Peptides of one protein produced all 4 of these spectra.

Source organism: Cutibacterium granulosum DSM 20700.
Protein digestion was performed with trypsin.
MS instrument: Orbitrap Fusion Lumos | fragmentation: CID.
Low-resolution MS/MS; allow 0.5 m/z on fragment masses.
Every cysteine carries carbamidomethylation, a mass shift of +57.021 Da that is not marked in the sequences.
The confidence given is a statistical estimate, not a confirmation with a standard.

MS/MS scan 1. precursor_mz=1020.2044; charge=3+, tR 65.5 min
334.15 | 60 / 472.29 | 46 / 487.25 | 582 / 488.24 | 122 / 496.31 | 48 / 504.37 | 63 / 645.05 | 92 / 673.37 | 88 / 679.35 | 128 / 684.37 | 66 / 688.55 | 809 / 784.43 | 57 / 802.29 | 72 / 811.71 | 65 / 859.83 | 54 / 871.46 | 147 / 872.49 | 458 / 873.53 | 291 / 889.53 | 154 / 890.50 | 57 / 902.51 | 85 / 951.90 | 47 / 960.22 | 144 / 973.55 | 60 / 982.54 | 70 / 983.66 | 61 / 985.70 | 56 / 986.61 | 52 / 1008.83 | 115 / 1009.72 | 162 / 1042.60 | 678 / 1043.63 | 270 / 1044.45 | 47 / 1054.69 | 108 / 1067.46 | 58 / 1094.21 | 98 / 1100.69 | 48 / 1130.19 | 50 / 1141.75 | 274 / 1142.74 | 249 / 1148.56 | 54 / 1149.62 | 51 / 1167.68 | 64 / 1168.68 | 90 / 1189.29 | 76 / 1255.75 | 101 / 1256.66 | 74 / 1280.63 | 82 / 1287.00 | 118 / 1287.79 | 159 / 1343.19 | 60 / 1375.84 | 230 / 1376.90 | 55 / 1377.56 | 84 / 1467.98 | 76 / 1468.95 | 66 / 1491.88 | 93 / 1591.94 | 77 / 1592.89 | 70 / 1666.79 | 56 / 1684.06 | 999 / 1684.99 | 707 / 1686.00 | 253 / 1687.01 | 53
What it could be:
1. LRSDVLAQVASDLVTDPHVGIAQADSPQR [99%]
Marked peaks: [(472.29, "b4"), (487.25, "y4"), (488.24, "y4 M+1"), (673.37, "y6"), (684.37, "b6"), (688.55, "y13^2"), (784.43, "y7-17"), (872.49, "y8"), (873.53, "y8 M+1"), (902.51, "y17^2"), (960.22, "y18^2"), (985.70, "y9"), (1042.60, "y10"), (1043.63, "y10 M+1"), (1094.21, "b21^2"), (1141.75, "y11"), (1142.74, "y11 M+1"), (1255.75, "b12"), (1256.66, "b12 M+1"), (1287.00, "b25^2"), (1375.84, "y13"), (1376.90, "y13 M+1"), (1467.98, "b14"), (1468.95, "b14 M+1"), (1591.94, "y15"), (1592.89, "y15 M+1"), (1684.06, "b16"), (1684.99, "b16 M+1")]

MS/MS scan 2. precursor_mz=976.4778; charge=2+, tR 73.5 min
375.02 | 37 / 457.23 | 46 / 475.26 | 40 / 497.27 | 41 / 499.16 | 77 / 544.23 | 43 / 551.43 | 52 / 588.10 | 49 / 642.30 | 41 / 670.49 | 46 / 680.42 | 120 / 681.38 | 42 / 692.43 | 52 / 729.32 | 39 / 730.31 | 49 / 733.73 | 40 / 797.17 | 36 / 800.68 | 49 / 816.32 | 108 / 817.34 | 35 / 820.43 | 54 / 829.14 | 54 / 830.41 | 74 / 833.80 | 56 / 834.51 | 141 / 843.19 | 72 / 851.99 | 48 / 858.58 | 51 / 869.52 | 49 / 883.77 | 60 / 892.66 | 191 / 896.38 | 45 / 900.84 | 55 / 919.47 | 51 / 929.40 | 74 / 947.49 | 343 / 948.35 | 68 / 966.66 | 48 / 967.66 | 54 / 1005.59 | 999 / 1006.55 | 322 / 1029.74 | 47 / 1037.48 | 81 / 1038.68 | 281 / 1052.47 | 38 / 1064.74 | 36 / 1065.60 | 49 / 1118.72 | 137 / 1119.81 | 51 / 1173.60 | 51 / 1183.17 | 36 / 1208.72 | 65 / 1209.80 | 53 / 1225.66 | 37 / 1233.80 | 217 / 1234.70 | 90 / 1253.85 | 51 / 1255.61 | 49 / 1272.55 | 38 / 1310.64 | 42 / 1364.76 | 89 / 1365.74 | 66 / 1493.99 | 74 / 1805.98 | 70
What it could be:
1. IDVMEMDLPEVEQLYK [99%]
Marked peaks: [(551.43, "y4"), (680.42, "y5"), (681.38, "y5 M+1"), (816.32, "b7-18"), (817.34, "b7-18 M+1"), (834.51, "b7"), (947.49, "b8"), (948.35, "b8 M+1"), (967.66, "parent-18^2"), (1005.59, "y8"), (1006.55, "y8 M+1"), (1118.72, "y9"), (1119.81, "y9 M+1"), (1173.60, "b10"), (1233.80, "y10"), (1234.70, "y10 M+1"), (1272.55, "b11"), (1364.76, "y11"), (1365.74, "y11 M+1"), (1805.98, "b15")]

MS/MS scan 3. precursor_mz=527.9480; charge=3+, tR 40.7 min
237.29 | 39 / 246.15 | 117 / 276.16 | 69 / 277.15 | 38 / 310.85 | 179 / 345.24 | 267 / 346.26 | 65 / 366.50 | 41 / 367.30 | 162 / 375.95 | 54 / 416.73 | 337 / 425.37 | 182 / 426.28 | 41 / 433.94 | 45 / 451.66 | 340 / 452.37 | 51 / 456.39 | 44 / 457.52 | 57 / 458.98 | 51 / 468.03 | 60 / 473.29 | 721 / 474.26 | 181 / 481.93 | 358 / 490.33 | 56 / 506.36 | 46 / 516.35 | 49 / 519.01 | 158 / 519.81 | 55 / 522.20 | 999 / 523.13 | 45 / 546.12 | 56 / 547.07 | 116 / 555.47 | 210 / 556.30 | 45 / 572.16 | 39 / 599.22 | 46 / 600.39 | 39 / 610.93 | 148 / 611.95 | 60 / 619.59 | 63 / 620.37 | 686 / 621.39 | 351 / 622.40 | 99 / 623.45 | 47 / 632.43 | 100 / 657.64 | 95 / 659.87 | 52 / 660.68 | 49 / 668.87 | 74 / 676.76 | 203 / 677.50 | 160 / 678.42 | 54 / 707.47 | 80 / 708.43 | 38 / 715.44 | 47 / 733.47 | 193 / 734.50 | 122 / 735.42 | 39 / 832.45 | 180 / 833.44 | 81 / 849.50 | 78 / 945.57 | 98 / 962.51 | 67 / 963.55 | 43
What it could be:
1. QAHHFEVLFQVAR [99%]
Marked peaks: [(246.15, "y2"), (310.85, "y5^2"), (345.24, "y3"), (416.73, "y7^2"), (425.37, "b7^2"), (473.29, "y4"), (481.93, "b8^2"), (522.20, "parent-18^3"), (555.47, "b9^2"), (620.37, "y5"), (668.87, "b11^2"), (733.47, "y6"), (832.45, "y7"), (833.44, "y7 M+1"), (849.50, "b7"), (962.51, "b8"), (963.55, "b8 M+1")]

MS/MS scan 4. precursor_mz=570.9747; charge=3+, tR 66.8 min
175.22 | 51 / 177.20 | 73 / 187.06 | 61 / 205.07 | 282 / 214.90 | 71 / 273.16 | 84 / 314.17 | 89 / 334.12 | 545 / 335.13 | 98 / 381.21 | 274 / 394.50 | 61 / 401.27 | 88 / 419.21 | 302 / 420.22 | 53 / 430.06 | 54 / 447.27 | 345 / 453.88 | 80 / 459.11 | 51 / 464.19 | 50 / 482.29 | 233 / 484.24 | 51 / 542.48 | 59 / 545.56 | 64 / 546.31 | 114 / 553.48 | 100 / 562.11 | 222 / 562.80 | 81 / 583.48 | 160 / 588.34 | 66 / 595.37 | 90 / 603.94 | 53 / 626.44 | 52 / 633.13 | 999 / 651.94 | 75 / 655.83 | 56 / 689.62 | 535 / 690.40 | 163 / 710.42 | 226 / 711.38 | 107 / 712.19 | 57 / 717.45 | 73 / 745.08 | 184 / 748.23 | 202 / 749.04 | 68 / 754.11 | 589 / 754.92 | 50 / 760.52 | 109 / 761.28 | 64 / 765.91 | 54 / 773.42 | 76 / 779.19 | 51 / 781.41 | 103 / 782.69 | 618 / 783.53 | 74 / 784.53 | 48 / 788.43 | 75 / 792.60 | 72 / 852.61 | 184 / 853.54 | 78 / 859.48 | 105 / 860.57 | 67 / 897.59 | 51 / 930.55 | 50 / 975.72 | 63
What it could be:
1. FGEIVDVVAADLTPHK [99%]
Marked peaks: [(177.20, "a2"), (187.06, "b2-18"), (205.07, "b2"), (334.12, "b3"), (381.21, "y3"), (419.21, "a4"), (447.27, "b4"), (464.19, "y4-18"), (482.29, "y4"), (546.31, "b5"), (583.48, "y11^2"), (595.37, "y5"), (633.13, "y12^2"), (689.62, "y13^2"), (710.42, "y6"), (711.38, "y6 M+1"), (745.08, "y14-18^2"), (754.11, "y14^2"), (760.52, "b7"), (781.41, "y7"), (782.69, "y15^2"), (852.61, "y8"), (853.54, "y8 M+1"), (859.48, "b8"), (860.57, "b8 M+1"), (930.55, "b9")]

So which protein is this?
Arginine--tRNA ligase (argS, A0A9X5LTM4).

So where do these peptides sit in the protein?
LRSDVLAQVASDLVTDPHVGIAQADSPQR (109-137), IDVMEMDLPEVEQLYK (201-216), QAHHFEVLFQVAR (357-369), FGEIVDVVAADLTPHK (511-526).

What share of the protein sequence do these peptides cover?
Sequence coverage is 13% (74 of 584 residues).